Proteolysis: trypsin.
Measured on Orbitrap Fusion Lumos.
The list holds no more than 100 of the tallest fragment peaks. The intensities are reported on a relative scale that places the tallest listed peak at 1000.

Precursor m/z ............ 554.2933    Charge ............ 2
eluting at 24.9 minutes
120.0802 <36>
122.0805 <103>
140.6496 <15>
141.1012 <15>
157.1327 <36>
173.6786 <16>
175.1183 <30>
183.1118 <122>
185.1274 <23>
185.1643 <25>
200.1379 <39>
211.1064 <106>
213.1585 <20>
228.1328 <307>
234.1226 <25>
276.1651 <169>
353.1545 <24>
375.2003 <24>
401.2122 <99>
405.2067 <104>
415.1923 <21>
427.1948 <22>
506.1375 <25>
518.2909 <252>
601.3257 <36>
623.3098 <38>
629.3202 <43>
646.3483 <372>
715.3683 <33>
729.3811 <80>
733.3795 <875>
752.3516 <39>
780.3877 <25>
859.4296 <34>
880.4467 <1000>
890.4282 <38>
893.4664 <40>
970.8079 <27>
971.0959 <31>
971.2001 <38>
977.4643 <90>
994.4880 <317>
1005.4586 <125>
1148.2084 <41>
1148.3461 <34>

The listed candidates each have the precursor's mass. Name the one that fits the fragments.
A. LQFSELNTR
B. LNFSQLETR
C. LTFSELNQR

LNFSQLETR, labeled B.

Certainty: secure
Assignments: 120.0802 (immonium F) | 175.1183 (y_1+) | 200.1379 (a_2+) | 211.1064 (b_2-NH3+) | 228.1328 (b_2+) | 276.1651 (y_2+) | 375.2003 (b_3+) | 405.2067 (y_3+) | 518.2909 (y_4+) | 629.3202 (y_5-NH3+) | 646.3483 (y_5+) | 715.3683 (y_6-H2O+) | 733.3795 (y_6+) | 880.4467 (y_7+) | 977.4643 (y_8-NH3+) | 994.4880 (y_8+)